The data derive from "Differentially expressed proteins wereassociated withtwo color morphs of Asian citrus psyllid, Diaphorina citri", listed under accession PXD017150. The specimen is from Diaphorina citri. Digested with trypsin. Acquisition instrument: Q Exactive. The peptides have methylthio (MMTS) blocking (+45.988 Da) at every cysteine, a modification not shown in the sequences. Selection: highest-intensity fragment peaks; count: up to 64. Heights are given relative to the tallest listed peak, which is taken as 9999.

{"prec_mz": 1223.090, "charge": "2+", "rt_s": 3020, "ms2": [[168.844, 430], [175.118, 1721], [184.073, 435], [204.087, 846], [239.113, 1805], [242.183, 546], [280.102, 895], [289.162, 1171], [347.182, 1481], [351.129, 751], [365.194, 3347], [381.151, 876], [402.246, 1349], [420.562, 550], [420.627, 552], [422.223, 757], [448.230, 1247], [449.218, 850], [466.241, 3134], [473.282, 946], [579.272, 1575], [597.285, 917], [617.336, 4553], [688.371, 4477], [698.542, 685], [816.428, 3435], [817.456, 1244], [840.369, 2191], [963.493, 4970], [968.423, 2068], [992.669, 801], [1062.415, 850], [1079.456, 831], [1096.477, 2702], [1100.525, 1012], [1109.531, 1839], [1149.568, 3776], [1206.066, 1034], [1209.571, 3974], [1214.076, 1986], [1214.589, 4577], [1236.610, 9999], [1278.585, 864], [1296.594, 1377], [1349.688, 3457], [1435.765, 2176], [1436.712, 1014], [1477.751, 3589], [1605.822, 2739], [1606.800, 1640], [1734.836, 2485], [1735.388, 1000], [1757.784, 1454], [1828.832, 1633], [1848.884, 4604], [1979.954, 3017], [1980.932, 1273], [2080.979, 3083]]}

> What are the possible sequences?
LNHTMNEQQISWFQAGSALNR - 0.99

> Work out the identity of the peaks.
1236.610 y11 | 963.493 y9 | 1848.884 y16 | 1214.589 precursor-17^2 | 617.336 y6 | 688.371 y7 | 1209.571 b10 | 1149.568 y10 | 1477.751 y13 | 1349.688 y12 | 816.428 y8 | 365.194 b3 | 466.241 b4 | 2080.979 y18 | 1979.954 y17 | 1605.822 y14 | 1096.477 b9 | 1734.836 y15 | 840.369 b7 | 968.423 b8 | 1214.076 precursor-18^2 | 1109.531 y19^2 | 239.113 internal-HT | 175.118 y1 | 1828.832 b15 | 579.272 b5-18 | 347.182 b3-18 | 1757.784 b14 | 1296.594 b11 | 402.246 y3 | 448.230 b4-18 | 289.162 y2 | 1100.525 y19-18^2 | 473.282 y4 | 597.285 b5 | 1278.585 b11-18 | 449.218 b4-17 | 1079.456 b9-17

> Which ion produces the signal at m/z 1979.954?
That peak, m/z 1979.954, is y17: the last 17 residues (MNEQQISWFQAGSALNR), charge 1+.

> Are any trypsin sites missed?
None were missed.